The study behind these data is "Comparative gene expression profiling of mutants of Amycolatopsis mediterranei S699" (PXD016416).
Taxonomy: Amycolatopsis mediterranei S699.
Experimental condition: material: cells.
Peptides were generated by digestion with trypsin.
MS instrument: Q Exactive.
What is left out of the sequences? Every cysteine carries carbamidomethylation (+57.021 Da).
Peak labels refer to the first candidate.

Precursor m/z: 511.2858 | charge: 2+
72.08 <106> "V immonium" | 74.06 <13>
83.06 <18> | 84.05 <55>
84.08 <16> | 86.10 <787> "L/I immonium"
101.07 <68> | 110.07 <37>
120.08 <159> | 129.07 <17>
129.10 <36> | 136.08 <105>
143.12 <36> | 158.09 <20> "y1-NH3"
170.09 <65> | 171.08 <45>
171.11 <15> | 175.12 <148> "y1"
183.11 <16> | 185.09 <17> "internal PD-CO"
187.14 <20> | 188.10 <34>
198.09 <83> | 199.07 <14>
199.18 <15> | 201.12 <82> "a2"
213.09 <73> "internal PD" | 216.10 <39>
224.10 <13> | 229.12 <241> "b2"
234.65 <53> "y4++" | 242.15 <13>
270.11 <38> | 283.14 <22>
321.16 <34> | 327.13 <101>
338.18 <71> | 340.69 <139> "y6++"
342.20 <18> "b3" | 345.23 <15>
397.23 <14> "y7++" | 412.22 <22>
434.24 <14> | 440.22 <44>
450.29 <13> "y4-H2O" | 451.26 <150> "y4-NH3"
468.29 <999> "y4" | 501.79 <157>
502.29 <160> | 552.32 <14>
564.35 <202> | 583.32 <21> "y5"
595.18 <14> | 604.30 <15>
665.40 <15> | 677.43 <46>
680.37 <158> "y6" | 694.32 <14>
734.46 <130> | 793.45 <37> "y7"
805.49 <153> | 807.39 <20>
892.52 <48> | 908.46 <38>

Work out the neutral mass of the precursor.
1020.557 Da, which is the difference m/z − 1.00728 multiplied by 2.

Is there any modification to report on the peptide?
Negative.

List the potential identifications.
IDLPDPPVR (98%)
Apparently also in the isolation window: QSAGLLLYR/2 at m/z 510.80, with b2 216.10; y2 338.18; y4 564.35; y5 677.43; y6 734.46; y7 805.49; y8 892.52